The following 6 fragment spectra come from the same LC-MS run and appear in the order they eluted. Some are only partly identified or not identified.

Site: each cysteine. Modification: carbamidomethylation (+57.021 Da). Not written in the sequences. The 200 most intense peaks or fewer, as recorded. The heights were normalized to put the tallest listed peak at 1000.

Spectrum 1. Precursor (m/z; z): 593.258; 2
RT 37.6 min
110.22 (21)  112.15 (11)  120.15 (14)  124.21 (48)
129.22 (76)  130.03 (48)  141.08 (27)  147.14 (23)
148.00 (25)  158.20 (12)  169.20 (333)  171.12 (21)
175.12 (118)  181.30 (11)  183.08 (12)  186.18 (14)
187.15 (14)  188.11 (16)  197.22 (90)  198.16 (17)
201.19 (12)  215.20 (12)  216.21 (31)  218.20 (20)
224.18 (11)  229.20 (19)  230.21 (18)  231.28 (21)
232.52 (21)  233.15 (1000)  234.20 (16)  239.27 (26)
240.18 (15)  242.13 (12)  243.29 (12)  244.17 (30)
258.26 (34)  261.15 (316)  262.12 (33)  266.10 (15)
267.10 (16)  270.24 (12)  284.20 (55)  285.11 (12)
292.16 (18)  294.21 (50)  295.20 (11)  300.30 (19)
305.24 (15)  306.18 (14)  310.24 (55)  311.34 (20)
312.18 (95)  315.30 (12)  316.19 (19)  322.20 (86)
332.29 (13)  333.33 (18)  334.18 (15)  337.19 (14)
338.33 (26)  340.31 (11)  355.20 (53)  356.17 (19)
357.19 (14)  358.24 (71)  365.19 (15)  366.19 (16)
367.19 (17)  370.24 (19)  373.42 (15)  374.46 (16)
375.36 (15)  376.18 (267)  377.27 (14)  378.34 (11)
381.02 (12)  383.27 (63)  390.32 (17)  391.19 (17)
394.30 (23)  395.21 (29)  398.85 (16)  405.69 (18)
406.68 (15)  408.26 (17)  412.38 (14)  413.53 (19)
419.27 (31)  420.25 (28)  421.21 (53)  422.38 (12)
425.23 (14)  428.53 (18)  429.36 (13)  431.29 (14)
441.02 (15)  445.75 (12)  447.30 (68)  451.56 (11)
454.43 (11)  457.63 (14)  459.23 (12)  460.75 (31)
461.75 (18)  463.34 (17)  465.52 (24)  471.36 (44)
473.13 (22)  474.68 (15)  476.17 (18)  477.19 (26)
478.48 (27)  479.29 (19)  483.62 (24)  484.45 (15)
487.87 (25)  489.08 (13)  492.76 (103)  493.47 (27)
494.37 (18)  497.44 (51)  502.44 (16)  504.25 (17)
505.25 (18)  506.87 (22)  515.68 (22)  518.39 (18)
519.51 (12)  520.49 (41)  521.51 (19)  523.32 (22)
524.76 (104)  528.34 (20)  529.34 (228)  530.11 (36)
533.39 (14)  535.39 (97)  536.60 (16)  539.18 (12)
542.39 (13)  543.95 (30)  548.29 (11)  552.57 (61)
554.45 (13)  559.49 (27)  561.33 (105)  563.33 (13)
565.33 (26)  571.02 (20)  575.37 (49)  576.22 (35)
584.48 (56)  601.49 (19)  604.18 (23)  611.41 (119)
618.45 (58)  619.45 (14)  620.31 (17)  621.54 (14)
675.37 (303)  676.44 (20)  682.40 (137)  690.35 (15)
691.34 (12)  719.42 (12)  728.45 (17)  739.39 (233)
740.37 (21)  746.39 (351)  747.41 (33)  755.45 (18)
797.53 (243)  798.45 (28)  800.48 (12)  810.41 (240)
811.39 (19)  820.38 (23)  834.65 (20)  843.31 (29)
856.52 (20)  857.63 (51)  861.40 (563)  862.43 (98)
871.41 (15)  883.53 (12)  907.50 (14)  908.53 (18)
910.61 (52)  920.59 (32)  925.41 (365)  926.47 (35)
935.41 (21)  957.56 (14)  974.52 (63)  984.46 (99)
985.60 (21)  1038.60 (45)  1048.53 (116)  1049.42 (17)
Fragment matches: 233.15 a2, 925.41 y8, 261.15 b2, 376.18 b3, 810.41 y7, 739.39 y6, 682.40 y5, 175.12 y1, 358.24 b3-H2O, 447.30 b4, 926.47 y8 isotope, 820.38 a8, 740.37 y6 isotope, 811.39 y7 isotope, 377.27 b3 isotope
Candidate: M[Oxidation]LDAGMNVM[Dioxidation]R
Match probability: 0.80
Runners-up: M[Oxidation]LDAGM[Dioxidation]NVMR - 0.05
Measured neutral mass: 1184.501 Da

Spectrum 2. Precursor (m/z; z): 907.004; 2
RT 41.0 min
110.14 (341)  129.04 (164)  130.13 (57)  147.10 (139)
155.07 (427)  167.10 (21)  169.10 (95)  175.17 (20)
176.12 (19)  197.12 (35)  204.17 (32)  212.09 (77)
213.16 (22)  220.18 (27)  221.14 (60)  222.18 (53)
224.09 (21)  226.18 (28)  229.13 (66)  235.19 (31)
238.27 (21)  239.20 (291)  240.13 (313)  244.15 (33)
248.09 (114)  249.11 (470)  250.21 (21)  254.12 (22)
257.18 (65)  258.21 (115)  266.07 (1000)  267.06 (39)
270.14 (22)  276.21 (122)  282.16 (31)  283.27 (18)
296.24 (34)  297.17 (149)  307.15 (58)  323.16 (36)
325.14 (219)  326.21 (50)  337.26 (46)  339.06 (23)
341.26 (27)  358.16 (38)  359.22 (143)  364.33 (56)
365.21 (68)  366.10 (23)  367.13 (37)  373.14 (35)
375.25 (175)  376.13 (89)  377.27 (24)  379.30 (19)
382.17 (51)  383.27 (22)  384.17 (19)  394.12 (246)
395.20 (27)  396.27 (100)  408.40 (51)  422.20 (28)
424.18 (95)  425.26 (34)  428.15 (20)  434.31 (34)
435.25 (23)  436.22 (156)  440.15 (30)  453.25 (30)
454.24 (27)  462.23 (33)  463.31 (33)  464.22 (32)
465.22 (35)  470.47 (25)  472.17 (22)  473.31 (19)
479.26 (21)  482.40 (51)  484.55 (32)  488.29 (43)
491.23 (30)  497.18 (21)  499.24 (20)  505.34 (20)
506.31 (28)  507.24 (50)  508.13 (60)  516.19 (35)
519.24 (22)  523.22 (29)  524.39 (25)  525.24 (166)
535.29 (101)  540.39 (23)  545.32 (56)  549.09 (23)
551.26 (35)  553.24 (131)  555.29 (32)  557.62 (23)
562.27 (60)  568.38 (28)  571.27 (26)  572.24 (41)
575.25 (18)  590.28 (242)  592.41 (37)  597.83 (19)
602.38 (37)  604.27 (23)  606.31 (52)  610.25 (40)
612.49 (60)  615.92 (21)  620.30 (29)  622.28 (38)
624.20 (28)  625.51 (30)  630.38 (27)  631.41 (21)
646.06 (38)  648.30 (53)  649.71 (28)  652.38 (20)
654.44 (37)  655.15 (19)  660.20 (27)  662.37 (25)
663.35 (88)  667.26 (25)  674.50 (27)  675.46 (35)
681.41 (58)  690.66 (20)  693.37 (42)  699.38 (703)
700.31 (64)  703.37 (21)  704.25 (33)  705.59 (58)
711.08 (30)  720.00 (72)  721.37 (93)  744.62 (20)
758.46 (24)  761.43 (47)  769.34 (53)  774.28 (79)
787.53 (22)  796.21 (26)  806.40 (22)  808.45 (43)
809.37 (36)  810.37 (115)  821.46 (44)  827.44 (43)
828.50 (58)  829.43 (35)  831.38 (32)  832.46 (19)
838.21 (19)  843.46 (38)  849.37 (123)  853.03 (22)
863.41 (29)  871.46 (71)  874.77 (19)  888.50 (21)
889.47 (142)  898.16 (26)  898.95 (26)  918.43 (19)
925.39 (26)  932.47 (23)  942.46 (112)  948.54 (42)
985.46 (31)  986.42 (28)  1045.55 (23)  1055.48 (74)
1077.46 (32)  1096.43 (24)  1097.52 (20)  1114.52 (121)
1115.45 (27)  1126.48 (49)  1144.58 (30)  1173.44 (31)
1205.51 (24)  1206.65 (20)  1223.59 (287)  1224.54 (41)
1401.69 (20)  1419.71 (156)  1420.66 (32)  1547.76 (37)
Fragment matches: 266.07 b2, 699.38 y7, 249.11 b2-NH3, 1223.59 y12, 394.12 b3, 590.28 b5, 375.25 y3, 129.04 y1-H2O, 1419.71 y14, 436.22 b8(2+), 147.10 y1, 276.21 y2, 1114.52 b10, 810.37 y8-NH3, 248.09 b2-H2O, 942.46 y9, 663.35 b13(2+), 1055.48 y10, 871.46 b8, 700.31 y7 isotope, 562.27 a5, 545.32 y5, 1126.48 y11, 827.44 y8, 488.29 y4, 572.24 b5-H2O, 1224.54 y12 isotope, 358.16 y3-NH3, 1547.76 y15, 602.38 y6, 491.23 b4, 1115.45 b10 isotope, 395.20 b3 isotope, 925.39 y9-NH3, 758.46 b7, 1401.69 y14-H2O
Candidate: HQKPVPALN[Deamidated]QPGGIVEK
Match probability: 0.85
Runners-up: HQKPVPALNQ[Deamidated]PGGIVEK - 0.15
Measured neutral mass: 1811.993 Da
Order taken from the database: H1-Q2

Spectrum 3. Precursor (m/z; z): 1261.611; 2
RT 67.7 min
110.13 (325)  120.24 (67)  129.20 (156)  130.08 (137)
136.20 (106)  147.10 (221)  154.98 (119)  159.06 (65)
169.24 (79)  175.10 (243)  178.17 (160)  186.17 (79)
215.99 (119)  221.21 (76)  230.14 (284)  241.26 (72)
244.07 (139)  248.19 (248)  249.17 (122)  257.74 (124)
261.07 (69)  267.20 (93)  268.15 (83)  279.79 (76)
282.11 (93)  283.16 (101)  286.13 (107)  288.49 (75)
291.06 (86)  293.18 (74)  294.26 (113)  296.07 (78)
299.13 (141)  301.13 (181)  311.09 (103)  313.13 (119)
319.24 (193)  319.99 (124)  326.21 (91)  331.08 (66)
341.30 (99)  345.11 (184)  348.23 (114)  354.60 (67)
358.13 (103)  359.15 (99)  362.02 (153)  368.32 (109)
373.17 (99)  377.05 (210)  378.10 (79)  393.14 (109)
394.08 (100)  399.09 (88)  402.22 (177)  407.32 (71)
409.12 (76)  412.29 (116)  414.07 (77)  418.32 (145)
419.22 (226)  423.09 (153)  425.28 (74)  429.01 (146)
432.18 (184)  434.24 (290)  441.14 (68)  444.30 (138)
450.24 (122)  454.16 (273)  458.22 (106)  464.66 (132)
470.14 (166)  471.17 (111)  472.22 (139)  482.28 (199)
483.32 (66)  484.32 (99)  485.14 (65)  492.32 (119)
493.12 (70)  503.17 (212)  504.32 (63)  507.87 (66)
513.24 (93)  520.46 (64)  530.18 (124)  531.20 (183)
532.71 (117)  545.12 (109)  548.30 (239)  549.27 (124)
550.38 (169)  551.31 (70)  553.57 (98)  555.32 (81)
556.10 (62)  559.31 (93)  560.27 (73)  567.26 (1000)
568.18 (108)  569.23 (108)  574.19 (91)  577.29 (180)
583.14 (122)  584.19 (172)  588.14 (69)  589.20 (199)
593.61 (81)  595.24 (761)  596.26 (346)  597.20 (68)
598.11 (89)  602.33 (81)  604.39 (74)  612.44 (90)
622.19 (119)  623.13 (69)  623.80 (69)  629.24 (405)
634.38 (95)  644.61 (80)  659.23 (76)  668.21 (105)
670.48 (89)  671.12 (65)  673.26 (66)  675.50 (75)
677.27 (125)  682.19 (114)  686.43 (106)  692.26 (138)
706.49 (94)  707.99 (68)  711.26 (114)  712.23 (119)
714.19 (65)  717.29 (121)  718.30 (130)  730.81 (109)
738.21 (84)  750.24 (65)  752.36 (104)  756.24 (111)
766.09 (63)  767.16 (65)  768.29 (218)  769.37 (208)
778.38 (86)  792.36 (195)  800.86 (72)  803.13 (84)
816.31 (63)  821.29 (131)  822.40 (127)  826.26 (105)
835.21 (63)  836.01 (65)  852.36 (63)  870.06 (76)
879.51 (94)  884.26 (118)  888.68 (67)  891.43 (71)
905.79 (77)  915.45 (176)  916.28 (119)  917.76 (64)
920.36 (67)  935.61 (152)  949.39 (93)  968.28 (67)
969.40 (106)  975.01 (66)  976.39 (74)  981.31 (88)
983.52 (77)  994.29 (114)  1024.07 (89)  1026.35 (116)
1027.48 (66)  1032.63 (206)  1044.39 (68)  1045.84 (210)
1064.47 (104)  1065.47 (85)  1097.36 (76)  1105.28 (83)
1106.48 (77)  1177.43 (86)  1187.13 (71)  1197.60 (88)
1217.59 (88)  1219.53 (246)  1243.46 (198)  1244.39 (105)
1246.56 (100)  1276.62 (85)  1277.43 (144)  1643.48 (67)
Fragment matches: 567.26 a5, 595.24 b5, 596.26 b5 isotope, 110.13 H immonium, 434.24 y4, 230.14 y2-H2O, 248.19 y2, 548.30 y5, 147.10 y1, 768.29 y7, 1032.63 y18(2+), 319.24 y3, 301.13 a3 or y3-H2O, 577.29 b5-H2O, 915.45 y8, 692.26 b6, 916.28 y8 isotope, 711.26 y6, 136.20 Y immonium, 458.22 b4, 1064.47 b9, 311.09 b3-H2O, 1177.43 b10, 1276.62 b11, 1065.47 b9 isotope, 441.14 b4-NH3, 159.06 W immonium
Candidate: ISQEHPGWEIVTTQFGYNDATK as its M+1 isotope
Match probability: 0.95
Runners-up: none close
Measured neutral mass: 2521.207 Da (M+1 peak)
Order taken from the database: I1-E4, G7-E9, T12-Q14

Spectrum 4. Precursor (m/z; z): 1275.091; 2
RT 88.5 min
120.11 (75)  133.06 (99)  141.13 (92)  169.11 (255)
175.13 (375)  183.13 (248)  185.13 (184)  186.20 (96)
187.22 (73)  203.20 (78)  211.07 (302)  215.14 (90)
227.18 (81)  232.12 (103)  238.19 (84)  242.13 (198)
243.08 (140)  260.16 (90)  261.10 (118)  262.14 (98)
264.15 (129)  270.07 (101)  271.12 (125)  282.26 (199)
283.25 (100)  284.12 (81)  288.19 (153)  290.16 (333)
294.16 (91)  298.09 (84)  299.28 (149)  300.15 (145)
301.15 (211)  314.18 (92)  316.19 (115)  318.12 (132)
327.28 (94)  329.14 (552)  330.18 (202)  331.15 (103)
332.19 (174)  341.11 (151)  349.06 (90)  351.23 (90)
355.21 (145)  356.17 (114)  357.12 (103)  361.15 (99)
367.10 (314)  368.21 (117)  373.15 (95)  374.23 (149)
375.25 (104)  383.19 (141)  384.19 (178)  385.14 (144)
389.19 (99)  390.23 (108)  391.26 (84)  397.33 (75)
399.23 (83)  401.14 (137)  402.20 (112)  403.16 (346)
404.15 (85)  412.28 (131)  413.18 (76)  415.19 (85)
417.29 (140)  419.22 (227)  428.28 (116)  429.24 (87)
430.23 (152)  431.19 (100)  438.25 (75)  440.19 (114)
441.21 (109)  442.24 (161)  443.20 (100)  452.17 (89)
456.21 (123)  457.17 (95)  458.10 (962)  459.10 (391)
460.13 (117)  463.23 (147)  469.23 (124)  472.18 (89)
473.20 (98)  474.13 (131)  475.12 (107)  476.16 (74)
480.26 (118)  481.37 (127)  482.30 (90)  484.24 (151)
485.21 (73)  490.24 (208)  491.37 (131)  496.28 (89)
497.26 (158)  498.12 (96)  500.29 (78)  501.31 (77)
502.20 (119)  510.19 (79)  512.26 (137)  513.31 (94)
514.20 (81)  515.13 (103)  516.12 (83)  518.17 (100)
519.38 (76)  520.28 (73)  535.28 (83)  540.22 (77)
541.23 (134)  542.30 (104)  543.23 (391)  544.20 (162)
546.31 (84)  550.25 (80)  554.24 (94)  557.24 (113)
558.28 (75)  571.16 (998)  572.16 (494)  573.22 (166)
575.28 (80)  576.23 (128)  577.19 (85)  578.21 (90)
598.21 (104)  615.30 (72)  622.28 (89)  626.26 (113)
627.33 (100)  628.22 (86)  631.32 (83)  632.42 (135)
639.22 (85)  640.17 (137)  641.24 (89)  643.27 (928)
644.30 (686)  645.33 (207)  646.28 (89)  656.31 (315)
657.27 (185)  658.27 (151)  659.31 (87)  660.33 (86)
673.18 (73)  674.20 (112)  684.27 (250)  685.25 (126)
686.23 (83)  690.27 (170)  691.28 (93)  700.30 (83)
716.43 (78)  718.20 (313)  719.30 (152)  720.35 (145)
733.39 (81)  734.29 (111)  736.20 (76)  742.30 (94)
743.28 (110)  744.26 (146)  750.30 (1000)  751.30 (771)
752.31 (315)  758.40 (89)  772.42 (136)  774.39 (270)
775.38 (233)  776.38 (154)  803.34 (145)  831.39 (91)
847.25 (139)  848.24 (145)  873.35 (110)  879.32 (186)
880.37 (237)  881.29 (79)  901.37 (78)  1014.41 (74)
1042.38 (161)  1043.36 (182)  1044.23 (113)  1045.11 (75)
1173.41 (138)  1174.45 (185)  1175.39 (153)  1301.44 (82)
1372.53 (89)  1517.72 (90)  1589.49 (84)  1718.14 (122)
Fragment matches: 750.30 y6, 571.16 b5, 572.16 b5 isotope, 543.23 a5, 175.13 y1, 656.31 a6, 211.07 b2, 684.27 b6, 183.13 a2, 419.22 y3, 490.24 y4, 282.26 b3, 879.32 y7, 1043.36 b9-H2O, 442.24 b4, 1042.38 y8, 288.19 y2, 803.34 a7, 1173.41 y9, 401.14 y3-H2O, 264.15 b3-H2O, 685.25 b6 isotope, 271.12 y2-NH3, 1044.23 b9-H2O isotope, 473.20 y4-NH3, 831.39 b7, 1372.53 y11, 472.18 y4-H2O, 120.11 F immonium
Candidate: IPACELFETNAQMYEPYAMIR as its M+2 isotope
Match probability: 0.55
Runners-up: IPACELFETN[Deamidated]AQMYEPYAMIR as its M+1 isotope - 0.25; IPACELFETNAQ[Deamidated]MYEPYAMIR as its M+1 isotope - 0.20
Protein match: Uncharacterized protein (SPN3US_0184, G5DES7)
Measured neutral mass: 2548.167 Da (M+2 peak)

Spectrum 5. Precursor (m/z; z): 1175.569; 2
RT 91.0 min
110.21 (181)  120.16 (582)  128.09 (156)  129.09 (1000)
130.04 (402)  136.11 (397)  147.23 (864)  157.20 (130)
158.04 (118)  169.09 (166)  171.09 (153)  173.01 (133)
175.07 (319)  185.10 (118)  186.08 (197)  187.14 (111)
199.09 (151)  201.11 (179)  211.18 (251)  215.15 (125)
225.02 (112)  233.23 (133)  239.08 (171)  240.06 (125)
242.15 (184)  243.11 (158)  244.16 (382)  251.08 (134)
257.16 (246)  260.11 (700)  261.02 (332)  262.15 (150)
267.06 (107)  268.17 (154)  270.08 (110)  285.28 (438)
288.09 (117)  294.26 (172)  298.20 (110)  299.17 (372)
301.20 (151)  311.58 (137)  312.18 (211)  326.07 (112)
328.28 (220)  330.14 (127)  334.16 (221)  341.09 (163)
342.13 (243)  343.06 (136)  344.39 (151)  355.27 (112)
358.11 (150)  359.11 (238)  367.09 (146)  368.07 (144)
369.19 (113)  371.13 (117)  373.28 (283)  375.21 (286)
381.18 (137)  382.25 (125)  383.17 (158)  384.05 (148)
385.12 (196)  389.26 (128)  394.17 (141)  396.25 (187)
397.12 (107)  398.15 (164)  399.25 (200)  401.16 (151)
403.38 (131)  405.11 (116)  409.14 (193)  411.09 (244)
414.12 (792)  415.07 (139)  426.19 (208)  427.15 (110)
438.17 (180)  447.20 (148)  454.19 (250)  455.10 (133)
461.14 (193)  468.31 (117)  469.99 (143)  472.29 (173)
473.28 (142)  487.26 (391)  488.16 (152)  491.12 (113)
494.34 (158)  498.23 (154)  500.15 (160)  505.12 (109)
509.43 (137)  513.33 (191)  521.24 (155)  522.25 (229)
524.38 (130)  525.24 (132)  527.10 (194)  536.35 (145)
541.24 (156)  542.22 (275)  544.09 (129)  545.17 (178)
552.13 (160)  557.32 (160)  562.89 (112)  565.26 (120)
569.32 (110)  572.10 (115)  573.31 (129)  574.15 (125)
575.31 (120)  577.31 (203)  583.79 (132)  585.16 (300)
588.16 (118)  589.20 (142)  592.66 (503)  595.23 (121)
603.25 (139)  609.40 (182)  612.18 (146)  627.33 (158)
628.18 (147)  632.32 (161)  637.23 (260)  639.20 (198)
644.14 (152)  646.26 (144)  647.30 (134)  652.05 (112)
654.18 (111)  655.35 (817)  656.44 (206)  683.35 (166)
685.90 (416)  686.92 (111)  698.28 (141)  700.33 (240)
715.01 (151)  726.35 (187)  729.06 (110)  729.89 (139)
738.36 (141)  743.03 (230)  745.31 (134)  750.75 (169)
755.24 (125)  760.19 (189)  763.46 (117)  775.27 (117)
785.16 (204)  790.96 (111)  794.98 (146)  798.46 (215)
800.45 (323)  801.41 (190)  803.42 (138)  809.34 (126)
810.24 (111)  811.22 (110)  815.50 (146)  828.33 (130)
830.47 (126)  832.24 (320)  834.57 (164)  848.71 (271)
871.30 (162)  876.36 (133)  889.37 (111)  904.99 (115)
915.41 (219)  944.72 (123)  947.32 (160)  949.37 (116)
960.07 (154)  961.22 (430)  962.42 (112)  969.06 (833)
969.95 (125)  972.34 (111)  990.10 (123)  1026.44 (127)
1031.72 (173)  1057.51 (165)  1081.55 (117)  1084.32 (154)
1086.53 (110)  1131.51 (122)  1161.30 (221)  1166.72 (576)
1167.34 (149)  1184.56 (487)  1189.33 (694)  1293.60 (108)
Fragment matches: 129.09 y1-H2O, 147.23 y1, 969.06 y16(2+), 655.35 b5, 414.12 b3, 260.11 y2, 120.16 F immonium, 1166.72 prec-H2O(2+), 285.28 b2, 136.11 Y immonium, 373.28 y3, 637.23 b5-H2O, 257.16 a2, 798.46 y6, 656.44 b5 isotope, 396.25 b3-H2O, 110.21 H immonium, 1057.51 y9, 128.09 a1, 536.35 y4, 415.07 b3 isotope, 1081.55 b8, 1293.60 b10, 267.06 b2-H2O
Candidate: [Acetyl]-LEEIQECHLVSGDFDYLLK
Match probability: 0.85
Runners-up: none close
Measured neutral mass: 2349.123 Da
Order taken from the database: L1-E2, I4-Q5, E6-H8, L9-V10, S11-D13, F14-D15

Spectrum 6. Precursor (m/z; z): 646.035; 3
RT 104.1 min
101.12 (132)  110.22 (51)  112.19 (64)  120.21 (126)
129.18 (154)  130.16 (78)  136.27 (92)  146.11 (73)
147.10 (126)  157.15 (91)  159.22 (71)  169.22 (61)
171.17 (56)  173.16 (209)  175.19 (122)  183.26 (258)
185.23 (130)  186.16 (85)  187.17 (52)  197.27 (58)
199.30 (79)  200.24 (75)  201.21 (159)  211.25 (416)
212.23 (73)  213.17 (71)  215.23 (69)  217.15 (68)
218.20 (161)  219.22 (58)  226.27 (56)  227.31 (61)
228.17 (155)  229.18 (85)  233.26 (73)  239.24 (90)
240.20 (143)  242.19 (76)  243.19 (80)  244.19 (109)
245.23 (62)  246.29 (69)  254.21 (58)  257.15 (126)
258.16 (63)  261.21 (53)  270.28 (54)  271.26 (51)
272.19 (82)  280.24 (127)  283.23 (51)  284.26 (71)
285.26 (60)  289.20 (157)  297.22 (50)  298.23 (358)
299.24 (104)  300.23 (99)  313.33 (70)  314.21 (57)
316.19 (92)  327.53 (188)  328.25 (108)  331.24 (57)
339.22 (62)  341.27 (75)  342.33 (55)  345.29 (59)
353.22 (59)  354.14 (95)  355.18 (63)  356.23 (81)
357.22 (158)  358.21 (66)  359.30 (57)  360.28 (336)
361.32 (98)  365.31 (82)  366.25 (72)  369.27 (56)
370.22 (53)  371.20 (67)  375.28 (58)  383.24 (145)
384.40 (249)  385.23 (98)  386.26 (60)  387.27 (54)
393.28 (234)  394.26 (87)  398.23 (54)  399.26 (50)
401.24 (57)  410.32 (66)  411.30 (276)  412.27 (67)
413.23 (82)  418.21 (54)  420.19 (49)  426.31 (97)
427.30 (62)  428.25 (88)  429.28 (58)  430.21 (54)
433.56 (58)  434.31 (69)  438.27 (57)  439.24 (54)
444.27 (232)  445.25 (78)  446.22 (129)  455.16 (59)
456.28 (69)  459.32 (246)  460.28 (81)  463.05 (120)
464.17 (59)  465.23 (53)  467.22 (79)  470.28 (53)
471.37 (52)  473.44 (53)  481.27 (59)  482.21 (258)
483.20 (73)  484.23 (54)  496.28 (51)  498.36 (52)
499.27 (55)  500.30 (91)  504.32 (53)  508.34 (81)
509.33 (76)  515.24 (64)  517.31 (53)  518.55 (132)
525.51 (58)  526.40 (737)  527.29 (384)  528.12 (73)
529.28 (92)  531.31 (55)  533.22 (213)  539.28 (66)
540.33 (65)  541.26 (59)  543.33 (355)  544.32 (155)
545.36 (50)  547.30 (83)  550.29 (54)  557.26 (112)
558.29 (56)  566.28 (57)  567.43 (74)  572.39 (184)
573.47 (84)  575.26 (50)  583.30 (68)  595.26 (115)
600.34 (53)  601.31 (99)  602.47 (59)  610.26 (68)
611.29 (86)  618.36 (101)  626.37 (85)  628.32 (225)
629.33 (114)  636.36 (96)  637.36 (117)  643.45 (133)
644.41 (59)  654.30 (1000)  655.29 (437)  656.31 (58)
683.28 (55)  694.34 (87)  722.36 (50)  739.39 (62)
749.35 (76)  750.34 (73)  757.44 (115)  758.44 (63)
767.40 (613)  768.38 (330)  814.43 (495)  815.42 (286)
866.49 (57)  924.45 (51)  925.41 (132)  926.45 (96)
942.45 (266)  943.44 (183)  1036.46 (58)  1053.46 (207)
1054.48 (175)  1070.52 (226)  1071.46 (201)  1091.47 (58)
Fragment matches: 654.30 b6, 526.40 b5, 767.40 b7, 814.43 y9, 655.29 b6 isotope, 211.25 b2, 298.23 b3, 360.28 y4, 768.38 b7 isotope, 815.42 y9 isotope, 411.30 b4, 942.45 y10, 183.26 a2, 459.32 y5, 393.28 b4-H2O, 1070.52 y11, 572.39 y6, 943.44 y10 isotope, 218.20 y2, 289.20 y3, 129.18 y1-H2O, 643.45 y7, 280.24 b3-H2O, 147.10 y1, 637.36 b6-NH3, 757.44 y8, 361.32 y4 isotope, 636.36 b6-H2O, 394.26 b4-H2O isotope, 626.37 y7-NH3 or a6, 573.47 y6 isotope, 460.28 y5 isotope, 508.34 b5-H2O, 412.27 b4 isotope, 758.44 y8 isotope, 644.41 y7 isotope, 866.49 b8
Candidate: [Delta:H(2)C(2)]-IASLDQLVQQGNALVAAAK
Match probability: 0.90
Runners-up: none close
Protein match: Putative major capsid protein (SPN3US_0075, G5DEG8)
Measured neutral mass: 1935.083 Da
Order taken from the database: I1-A2

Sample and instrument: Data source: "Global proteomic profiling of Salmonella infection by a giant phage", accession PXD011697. The origin of the sample is Salmonella phage SPN3US. Sample conditions: material: cells; medium: M9CA medium with glucose. The digesting enzyme was trypsin. MS instrument: Orbitrap Fusion Lumos. The fragment scans are low resolution (about ±0.5 m/z).